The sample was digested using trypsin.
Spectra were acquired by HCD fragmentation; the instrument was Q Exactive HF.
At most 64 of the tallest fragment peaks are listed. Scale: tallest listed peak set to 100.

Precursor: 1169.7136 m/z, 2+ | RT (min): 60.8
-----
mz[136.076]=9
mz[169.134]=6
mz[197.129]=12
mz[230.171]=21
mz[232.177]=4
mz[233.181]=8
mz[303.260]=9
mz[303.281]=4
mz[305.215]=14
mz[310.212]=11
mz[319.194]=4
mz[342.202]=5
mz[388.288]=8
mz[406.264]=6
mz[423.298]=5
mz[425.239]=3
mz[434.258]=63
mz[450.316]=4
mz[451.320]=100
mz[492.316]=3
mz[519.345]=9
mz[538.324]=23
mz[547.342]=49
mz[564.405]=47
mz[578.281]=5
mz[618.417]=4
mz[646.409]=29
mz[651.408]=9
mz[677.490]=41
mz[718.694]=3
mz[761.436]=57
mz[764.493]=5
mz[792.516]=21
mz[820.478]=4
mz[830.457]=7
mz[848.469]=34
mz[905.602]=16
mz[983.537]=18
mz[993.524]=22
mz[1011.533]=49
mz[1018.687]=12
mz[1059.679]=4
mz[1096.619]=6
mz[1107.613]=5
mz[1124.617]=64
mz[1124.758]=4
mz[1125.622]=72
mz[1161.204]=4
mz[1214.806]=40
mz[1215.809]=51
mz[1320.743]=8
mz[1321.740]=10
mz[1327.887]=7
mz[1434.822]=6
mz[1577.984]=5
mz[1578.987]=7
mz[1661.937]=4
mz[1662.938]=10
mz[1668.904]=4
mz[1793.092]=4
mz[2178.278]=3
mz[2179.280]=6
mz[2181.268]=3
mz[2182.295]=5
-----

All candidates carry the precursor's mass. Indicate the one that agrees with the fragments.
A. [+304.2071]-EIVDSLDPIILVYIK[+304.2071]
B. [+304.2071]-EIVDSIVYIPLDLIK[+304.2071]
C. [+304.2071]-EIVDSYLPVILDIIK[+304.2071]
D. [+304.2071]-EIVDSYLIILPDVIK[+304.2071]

C, sequence [+304.2071]-EIVDSYLPVILDIIK[+304.2071]. Per candidate, the matched b and y ions number 8 for A, 12 for B, 18 for C and 12 for D.

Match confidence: 99%
Ions assigned:
- 136.076: imm. Y
- 169.134: internal-PV-CO
- 197.129: internal-PV
- 305.215: whole tag
- 310.212: internal-LPV
- 342.202: internal-ILD
- 406.264: a1
- 423.298: internal-LPVI
- 434.258: b1
- 451.320: y1
- 519.345: a2
- 538.324: internal-PVILD
- 547.342: b2
- 564.405: y2
- 618.417: a3
- 646.409: b3
- 651.408: internal-PVILDI
- 677.490: y3
- 761.436: b4
- 792.516: y4
- 820.478: a5
- 830.457: b5-H2O
- 848.469: b5
- 905.602: y5
- 983.537: a6
- 993.524: b6-H2O
- 1011.533: b6
- 1018.687: y6
- 1096.619: a7
- 1124.617: b7
- 1125.622: b7 M+1
- 1161.204: precursor-NH3^2
- 1214.806: y8
- 1215.809: y8 M+1
- 1320.743: b9
- 1321.740: b9 M+1
- 1327.887: y9
- 1577.984: y11
- 1578.987: y11 M+1
- 1661.937: b12